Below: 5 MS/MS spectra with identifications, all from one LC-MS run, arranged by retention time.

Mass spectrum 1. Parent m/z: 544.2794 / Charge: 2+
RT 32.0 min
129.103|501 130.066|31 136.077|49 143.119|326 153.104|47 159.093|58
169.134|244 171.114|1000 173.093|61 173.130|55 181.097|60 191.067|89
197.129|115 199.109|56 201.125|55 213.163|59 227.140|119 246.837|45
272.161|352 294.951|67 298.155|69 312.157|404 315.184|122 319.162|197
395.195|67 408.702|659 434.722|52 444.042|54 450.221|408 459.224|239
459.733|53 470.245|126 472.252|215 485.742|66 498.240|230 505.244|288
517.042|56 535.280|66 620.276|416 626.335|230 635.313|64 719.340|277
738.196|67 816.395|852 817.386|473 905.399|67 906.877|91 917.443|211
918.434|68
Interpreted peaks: y2 = 191.067, y3 = 319.162, y4 = 505.244, y5 = 620.276, y6 = 719.340, y7 = 816.395, y7++ = 408.702, y8 = 917.443, y8++ = 459.224, b2 = 171.114, b3 = 272.161, y8-H2O++ = 450.221, y9-H2O++ = 485.742, b2-H2O = 153.104, a2 = 143.119, int(PV-CO) = 169.134, int(AT) = 173.093, int(TP-H2O) = 181.097, int(PV) = 197.129, int(TP) = 199.109, int(PVD) = 312.157, int(WK) = 315.184, int(PVDW) = 498.240, int(PVDWK) = 626.335, immonium W = 159.093
Proposed sequence: VATPVDWKDG, 0.99
Precursor mass error: +8.9 ppm | Explained intensity: 73% | Protein's organism: Homo sapiens

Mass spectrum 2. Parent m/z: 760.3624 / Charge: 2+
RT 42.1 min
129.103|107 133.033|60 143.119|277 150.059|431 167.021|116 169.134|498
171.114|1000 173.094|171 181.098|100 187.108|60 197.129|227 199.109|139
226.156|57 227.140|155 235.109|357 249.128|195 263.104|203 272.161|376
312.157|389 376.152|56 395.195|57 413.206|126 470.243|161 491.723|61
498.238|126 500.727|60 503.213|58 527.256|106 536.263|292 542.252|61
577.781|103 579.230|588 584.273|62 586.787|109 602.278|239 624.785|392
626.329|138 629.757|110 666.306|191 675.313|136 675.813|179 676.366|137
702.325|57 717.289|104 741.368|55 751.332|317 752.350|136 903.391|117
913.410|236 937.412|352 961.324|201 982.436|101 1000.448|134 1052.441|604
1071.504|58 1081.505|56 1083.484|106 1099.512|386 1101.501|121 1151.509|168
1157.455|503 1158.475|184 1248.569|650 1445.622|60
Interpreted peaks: y1 = 150.059, y2 = 249.128, y7 = 751.332, y8 = 937.412, y9 = 1052.441, y10 = 1151.509, y11 = 1248.569, y11++ = 624.785, y12++ = 675.313, b2 = 171.114, b3 = 272.161, y12-H2O++ = 666.306, b11-NH3++ = 584.273, a2 = 143.119, int(PV-CO) = 169.134, int(AT) = 173.094, int(TP-H2O) = 181.098, int(SV) = 187.108, int(PV) = 197.129, int(TP) = 199.109, int(PVD) = 312.157, int(TPVD) = 413.206, int(PVDW) = 498.238, int(PVDWK) = 626.329, y12++ M+1 = 675.813
Proposed sequence: VATPVDWKDGDSVM, 0.99
Precursor mass error: +5.1 ppm | Explained intensity: 55% | Protein's organism: Homo sapiens

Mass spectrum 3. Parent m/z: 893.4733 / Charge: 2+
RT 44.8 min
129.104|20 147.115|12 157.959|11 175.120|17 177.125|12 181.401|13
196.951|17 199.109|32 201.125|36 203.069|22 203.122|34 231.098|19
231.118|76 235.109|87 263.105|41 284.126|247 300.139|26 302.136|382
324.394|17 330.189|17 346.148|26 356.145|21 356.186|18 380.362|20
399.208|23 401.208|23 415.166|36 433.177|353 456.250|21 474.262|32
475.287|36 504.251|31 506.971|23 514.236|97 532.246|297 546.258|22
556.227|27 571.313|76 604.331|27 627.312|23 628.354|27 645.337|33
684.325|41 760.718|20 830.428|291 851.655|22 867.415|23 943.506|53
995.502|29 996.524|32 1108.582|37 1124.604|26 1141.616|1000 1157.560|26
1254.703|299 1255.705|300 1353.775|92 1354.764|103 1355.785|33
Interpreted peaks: y1 = 147.115, y4 = 475.287, y5 = 604.331, y7 = 830.428, y8 = 943.506, y10 = 1141.616, y10++ = 571.313, y11 = 1254.703, y12 = 1353.775, b2 = 203.069, b3 = 302.136, b4 = 433.177, b5 = 532.246, b6 = 645.337, y1-H2O = 129.104, y10-NH3 = 1124.604, b3-H2O = 284.126, b4-H2O = 415.166, b5-H2O = 514.236, b6-H2O = 627.312, a5 = 504.251, int(PT) = 199.109, int(VM-CO) = 203.122, int(VM) = 231.118, int(VMV) = 330.189, int(PEE) = 356.145, int(PEEEA) = 556.227, int(PEEEAK) = 684.325, y11 M+1 = 1255.705
Proposed sequence: DSVMVLPTIPEEEAKK, 0.99
Precursor mass error: +5.1 ppm | Explained intensity: 82% | Protein's organism: Homo sapiens

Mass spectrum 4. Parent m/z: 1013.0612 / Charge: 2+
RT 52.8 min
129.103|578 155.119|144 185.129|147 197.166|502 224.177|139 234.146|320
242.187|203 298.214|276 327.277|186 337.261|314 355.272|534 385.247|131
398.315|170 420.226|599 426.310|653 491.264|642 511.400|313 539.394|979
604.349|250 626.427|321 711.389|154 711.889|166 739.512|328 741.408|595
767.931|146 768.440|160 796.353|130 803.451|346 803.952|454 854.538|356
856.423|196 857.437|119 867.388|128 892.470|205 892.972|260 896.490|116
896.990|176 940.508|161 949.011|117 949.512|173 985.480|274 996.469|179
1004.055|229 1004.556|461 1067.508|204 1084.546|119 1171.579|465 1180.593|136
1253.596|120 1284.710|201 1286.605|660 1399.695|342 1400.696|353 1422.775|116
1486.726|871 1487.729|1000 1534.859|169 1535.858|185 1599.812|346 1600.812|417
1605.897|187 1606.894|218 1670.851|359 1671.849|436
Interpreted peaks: y2 = 234.146, y3 = 420.226, y4 = 491.264, y5 = 604.349, y6 = 741.408, y8 = 985.480, y9 = 1084.546, y10 = 1171.579, y11 = 1286.605, y12 = 1399.695, y13 = 1486.726, y14 = 1599.812, y15 = 1670.851, y16++ = 892.470, y17++ = 949.011, b2 = 242.187, b3 = 355.272, b4 = 426.310, b5 = 539.394, b6 = 626.427, b7 = 739.512, b8 = 854.538, b12 = 1284.710, b13++ = 711.389, b14 = 1534.859, b14++ = 767.931, b15 = 1605.897, b15++ = 803.451, b16++ = 896.490, y1-H2O = 129.103, b2-H2O = 224.177, b3-H2O = 337.261, a3 = 327.277, a4 = 398.315, a5 = 511.400, precursor-H2O++ = 1004.055, int(IA) = 185.129, int(LIA) = 298.214, int(IALS) = 385.247, b13++ M+1 = 711.889, b14++ M+1 = 768.440, b15++ M+1 = 803.952, y16++ M+1 = 892.972, b16++ M+1 = 896.990, y17++ M+1 = 949.512, precursor-H2O++ M+1 = 1004.556, y12 M+1 = 1400.696, y13 M+1 = 1487.729, b14 M+1 = 1535.858, y14 M+1 = 1600.812, b15 M+1 = 1606.894, y15 M+1 = 1671.849
Proposed sequence: KLIALSIDSVEDHLAWSK, 0.99
Precursor mass error: +6.7 ppm | Explained intensity: 89% | Protein's organism: Homo sapiens

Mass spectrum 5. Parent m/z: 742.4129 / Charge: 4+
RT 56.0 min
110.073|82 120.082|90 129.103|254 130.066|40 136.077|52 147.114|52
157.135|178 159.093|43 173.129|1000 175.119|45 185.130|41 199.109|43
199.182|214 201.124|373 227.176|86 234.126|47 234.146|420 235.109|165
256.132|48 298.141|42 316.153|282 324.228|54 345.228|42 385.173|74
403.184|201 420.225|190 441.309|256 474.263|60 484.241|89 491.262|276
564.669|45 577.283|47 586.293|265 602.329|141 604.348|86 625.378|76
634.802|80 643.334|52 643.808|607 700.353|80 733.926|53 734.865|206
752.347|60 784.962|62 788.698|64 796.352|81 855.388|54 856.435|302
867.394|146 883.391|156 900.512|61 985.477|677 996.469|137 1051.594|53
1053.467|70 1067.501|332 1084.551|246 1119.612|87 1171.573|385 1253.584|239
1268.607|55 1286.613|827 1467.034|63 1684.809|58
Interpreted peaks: y1 = 147.114, y2 = 234.146, y3 = 420.225, y4 = 491.262, y5 = 604.348, y7 = 856.435, y8 = 985.477, y9 = 1084.551, y10 = 1171.573, y10++ = 586.293, y11 = 1286.613, y11++ = 643.808, y12++ = 700.353, y20++ = 1119.612, y1-H2O = 129.103, y8-H2O++ = 484.241, y10-H2O++ = 577.283, y11-H2O = 1268.607, y11-H2O++ = 634.802, y13-H2O++ = 734.865, a2 = 199.109, int(IA-CO) = 157.135, int(LS-CO) = 173.129, int(IA) = 185.130, int(LI-CO) = 199.182, int(LS) = 201.124, int(LI) = 227.176, int(SID-H2O) = 298.141, int(SID) = 316.153, int(SIDS) = 403.184, immonium H = 110.073, immonium F = 120.082, immonium W = 159.093
Proposed sequence: PEFAKRNVKLIALSIDSVEDHLAWSK, 0.90
Precursor mass error: +6.7 ppm | Explained intensity: 73% | Protein's organism: Homo sapiens

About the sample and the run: The sample derives from Homo sapiens. Peptides were fragmented with HCD.